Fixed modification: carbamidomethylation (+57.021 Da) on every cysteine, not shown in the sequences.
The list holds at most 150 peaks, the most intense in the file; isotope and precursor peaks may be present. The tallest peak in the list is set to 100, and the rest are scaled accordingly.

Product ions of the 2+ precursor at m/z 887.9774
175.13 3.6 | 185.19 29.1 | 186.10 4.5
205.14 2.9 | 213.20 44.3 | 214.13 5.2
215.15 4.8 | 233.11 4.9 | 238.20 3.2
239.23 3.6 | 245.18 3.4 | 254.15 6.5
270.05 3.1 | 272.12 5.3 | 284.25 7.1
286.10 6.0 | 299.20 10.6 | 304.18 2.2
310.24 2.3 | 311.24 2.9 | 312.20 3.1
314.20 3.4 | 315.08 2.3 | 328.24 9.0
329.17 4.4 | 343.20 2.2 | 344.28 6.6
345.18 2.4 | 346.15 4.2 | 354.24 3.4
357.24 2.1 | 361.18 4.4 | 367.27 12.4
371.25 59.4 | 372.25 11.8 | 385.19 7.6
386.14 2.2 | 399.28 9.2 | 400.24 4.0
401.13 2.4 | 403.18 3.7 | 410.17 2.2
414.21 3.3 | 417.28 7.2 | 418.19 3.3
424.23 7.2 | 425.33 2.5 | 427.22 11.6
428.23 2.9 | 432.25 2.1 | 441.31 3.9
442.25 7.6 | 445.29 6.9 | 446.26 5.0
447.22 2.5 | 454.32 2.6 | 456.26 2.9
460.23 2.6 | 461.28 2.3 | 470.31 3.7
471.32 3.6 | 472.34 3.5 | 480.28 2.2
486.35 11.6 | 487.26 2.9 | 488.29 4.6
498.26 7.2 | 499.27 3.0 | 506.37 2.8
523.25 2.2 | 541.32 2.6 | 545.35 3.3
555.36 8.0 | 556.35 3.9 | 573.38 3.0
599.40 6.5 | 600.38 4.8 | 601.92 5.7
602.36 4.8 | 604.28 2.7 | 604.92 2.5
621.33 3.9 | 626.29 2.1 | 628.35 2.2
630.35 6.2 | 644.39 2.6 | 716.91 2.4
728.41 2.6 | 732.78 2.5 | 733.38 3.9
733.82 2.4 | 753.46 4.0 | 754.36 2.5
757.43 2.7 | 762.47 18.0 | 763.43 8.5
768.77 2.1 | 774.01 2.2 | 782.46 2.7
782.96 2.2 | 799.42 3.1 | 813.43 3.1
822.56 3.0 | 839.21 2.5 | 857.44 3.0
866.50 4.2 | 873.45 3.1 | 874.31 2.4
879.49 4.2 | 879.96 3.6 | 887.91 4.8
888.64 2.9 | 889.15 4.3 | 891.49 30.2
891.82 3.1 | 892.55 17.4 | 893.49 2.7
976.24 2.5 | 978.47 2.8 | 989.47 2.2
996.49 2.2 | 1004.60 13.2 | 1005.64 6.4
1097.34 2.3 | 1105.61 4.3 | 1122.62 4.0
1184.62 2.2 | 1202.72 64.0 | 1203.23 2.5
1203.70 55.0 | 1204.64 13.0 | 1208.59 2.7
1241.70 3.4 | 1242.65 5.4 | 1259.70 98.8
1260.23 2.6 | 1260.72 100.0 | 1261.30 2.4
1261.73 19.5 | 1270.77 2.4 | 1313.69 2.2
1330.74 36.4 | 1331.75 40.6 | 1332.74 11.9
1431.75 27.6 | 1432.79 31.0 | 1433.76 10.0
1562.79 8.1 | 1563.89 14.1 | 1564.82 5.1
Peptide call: VLMTAGPTIEYIDPVR (very high, 99%)
Modified residues: none
Chemical formula: C80H131N19O24S
Calculated mass: 1773.9335 Da
Interpreted peaks: [(1259.70, "y11"), (1202.72, "y10"), (371.25, "y3"), (213.20, "b2"), (1330.74, "y12"), (1432.79, "y13 isotope"), (891.49, "y7"), (185.19, "a2"), (1431.75, "y13"), (762.47, "y6"), (1004.60, "y8"), (372.25, "y3 isotope"), (486.35, "y4"), (427.22, "b4-H2O"), (763.43, "y6 isotope"), (1562.79, "y14"), (555.36, "b6-H2O"), (498.26, "b5-H2O"), (417.28, "a4"), (445.29, "b4"), (344.28, "b3"), (599.40, "y5"), (1005.64, "y8 isotope"), (1242.65, "y11-NH3"), (488.29, "a5"), (1105.61, "y9"), (866.50, "b9-H2O"), (753.46, "b8-H2O"), (556.35, "b6-H2O isotope"), (175.13, "y1"), (1241.70, "y11-H2O"), (354.24, "y3-NH3"), (545.35, "a6"), (873.45, "y7-H2O"), (573.38, "b6"), (499.27, "b5-H2O isotope"), (428.23, "b4-H2O isotope"), (487.26, "y4 isotope"), (754.36, "b8-H2O isotope"), (1313.69, "y12-NH3"), (1184.62, "y10-H2O")]

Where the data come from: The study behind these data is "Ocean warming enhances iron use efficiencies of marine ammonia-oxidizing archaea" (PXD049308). The sample material stems from Nitrosopumilus maritimus SCM1. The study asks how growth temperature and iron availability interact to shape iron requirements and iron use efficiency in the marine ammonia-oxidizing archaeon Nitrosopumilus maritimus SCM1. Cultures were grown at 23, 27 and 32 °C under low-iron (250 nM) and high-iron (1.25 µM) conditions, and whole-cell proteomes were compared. The sample: strain: SCM1; material: whole cells; medium: trace metal clean medium with 1 mM ammonia. Protein digestion was performed with trypsin. Analysis was carried out on Orbitrap Fusion. Fragments were measured at unit resolution, so match them within 0.5 m/z.